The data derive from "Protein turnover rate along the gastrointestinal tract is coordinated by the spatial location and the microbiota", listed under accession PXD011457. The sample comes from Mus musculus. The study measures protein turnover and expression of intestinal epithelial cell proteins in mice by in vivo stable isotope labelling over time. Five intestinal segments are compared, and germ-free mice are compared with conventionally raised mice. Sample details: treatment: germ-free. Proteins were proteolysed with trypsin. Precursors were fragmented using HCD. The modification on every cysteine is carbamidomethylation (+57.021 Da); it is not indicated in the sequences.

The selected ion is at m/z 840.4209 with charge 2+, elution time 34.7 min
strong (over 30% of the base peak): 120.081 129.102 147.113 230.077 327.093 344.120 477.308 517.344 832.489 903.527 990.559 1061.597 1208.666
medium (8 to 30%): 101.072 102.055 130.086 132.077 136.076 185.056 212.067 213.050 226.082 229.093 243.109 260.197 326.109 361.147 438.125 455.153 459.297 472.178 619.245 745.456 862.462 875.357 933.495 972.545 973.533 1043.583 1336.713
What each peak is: y1 +K 147.11 | y2 +I 260.20 | y4 +RT 517.34 | y6 +LD 745.46 | y7 +S 832.49 | y8 +A 903.53 | y9 +S 990.56 | y10 +A 1061.60 | y11 +F 1208.67 | y12 +Q 1336.71 | b2 +DN 230.08 | b3 +N 344.12 | b4 +Q 472.18 | b5 +F 619.25 | y1-H2O 129.10 | y1-NH3 130.09 | y9-H2O 972.55 | y9-NH3 973.53 | y10-H2O 1043.58 | b2-H2O 212.07 | b2-NH3 213.05 | b3-H2O 326.11 | b3-NH3 327.09 | b4-NH3 455.15 | internal-NN 229.09 | internal-NQ 243.11 | imm Q 101.07 | imm F 120.08
Proposed peptide: DNNQFASASLDRTIK, probability 99%
Modified residues: none
Formula: C70H114N22O26
Mass error: -0.1 ppm
From protein: Coatomer subunit beta' (Copb2, O55029)
Location: 154-168
Taxon: Mus musculus